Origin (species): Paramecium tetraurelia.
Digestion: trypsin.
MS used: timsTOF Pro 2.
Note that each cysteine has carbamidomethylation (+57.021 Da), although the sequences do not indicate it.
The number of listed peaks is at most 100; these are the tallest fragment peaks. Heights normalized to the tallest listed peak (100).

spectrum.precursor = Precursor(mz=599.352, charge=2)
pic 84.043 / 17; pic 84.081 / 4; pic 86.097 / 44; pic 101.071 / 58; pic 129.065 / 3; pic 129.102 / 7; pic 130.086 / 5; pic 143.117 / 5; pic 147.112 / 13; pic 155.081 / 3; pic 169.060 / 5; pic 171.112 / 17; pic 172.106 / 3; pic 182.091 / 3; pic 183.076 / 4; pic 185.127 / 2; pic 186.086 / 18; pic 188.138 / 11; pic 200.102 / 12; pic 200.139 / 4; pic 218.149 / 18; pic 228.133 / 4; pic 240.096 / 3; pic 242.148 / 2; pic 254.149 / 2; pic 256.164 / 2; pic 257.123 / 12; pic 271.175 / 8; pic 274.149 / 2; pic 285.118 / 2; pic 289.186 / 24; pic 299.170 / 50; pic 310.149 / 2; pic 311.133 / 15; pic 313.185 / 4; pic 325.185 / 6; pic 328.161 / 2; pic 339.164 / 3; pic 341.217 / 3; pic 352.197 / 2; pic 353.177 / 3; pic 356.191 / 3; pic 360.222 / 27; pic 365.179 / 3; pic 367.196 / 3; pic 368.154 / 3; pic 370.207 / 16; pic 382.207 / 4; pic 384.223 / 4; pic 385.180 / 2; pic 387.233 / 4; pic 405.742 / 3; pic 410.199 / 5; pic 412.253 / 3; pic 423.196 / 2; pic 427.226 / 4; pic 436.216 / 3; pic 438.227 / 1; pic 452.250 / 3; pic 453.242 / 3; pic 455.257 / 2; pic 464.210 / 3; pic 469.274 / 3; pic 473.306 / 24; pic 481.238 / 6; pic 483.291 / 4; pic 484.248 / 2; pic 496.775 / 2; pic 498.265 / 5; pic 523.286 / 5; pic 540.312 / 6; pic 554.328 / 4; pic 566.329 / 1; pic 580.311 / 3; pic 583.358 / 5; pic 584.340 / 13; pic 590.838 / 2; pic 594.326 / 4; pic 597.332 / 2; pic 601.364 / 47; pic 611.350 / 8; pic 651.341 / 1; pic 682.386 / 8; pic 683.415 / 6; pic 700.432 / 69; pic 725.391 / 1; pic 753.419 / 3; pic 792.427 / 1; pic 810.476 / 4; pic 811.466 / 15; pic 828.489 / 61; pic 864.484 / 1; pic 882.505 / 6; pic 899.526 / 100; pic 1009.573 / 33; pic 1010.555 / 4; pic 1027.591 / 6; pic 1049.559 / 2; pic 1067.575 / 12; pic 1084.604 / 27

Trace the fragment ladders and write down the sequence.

Given a precursor m/z of 599.352 and a charge of 2+, the neutral mass equals 1196.689 Da.

y series, C-terminal residue first, counted from water plus a proton (19.018):
y1 147.112: +128.094 = K
y2 218.149: +71.037 = A
y3 289.186: +71.037 = A
y4 360.222: +71.036 = A
y5 473.306: +113.084 = L/I
y6 601.364: +128.058 = Q
y7 700.432: +99.068 = V
y8 828.489: +128.057 = Q
y9 899.526: +71.037 = A
y10 1027.591: +128.065 = Q
y11 1084.604: +57.013 = G
Remainder from the last y ion to MH+: 113.09 = L/I

b series from the N-terminal end, starting value H+ (1.007):
b2 171.112: +170.105 = a gap (could be A + V, or G + L/I, in either order)
b3 299.170: +128.058 = Q
b4 370.207: +71.037 = A
b5 498.265: +128.058 = Q
b6 597.332: +99.067 = V
b7 725.391: +128.059 = Q

The peptide in the match is LGQAQVQLAAAK, at 1196.688 Da by calculation. The mass differences alone cannot distinguish L from I.

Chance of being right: 0.99
Fragment ions:
- 899.526: y9
- 700.432: y7
- 828.489: y8
- 101.071: imm. Q
- 299.170: b3
- 601.364: y6
- 86.097: imm. L/I
- 360.222: y4
- 1084.604: y11
- 473.306: y5
- 289.186: y3
- 186.086: int. GQ
- 218.149: y2
- 84.043: imm. Q-NH3
- 171.112: b2
- 370.207: b4
- 811.466: y8-NH3
- 147.112: y1
- 584.340: y6-NH3
- 257.123: int. GQA
- 1067.575: y11-NH3
- 200.102: int. QA
- 271.175: a3
- 129.102: y1-H2O
- 882.505: y9-NH3
- 1027.591: y10
- 481.238: b5-NH3
- 143.117: a2
- 130.086: y1-NH3
- 498.265: b5
- 427.226: int. QAQV
- 1010.555: y10-NH3
- 313.185: int. QLA
- 200.139: y2-H2O
- 384.223: int. QLAA
- 228.133: int. QV
- 84.081: imm. K-NH3
- 353.177: b4-NH3
- 469.274: int. QVQL
- 580.311: b6-NH3
- 341.217: int. VQL
- 172.106: int. QA-CO
- 412.253: int. VQLA
- 356.191: int. QVQ
- 385.180: int. GQAQ
- 590.838: precursor-NH3^2
- 352.197: b4-H2O
- 597.332: b6
- 328.161: int. QAQ
- 242.148: int. QL
- 185.127: int. LA
- 256.164: int. LAA
- 725.391: b7